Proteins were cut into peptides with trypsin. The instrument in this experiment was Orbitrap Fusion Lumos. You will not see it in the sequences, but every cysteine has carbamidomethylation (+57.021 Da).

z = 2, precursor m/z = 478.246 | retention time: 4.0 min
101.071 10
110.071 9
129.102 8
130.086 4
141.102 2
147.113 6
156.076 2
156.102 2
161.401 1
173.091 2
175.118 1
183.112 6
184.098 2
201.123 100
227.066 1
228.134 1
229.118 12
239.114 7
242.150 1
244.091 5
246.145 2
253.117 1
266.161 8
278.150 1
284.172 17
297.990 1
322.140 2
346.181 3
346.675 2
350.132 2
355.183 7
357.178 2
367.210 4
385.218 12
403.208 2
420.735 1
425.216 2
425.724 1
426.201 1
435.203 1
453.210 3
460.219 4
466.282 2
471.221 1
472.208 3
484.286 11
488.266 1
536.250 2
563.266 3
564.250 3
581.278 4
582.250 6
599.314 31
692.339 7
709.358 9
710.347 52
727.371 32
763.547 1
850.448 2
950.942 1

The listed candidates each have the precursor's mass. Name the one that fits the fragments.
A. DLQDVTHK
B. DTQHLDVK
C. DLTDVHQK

The answer is A.

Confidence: 99%
Identified fragments: 147.113 = y1, 284.172 = y2, 385.218 = y3, 484.286 = y4, 599.314 = y5, 727.371 = y6, 420.735 = y7++, 229.118 = b2, 357.178 = b3, 472.208 = b4, 129.102 = y1-H2O, 130.086 = y1-NH3, 266.161 = y2-H2O, 367.210 = y3-H2O, 466.282 = y4-H2O, 709.358 = y6-H2O, 710.347 = y6-NH3, 355.183 = y6-H2O++, 201.123 = a2, 239.114 = internal TH, 242.150 = internal LQ, 244.091 = internal QD, 453.210 = internal DVTH, 101.071 = imm. Q, 110.071 = imm. H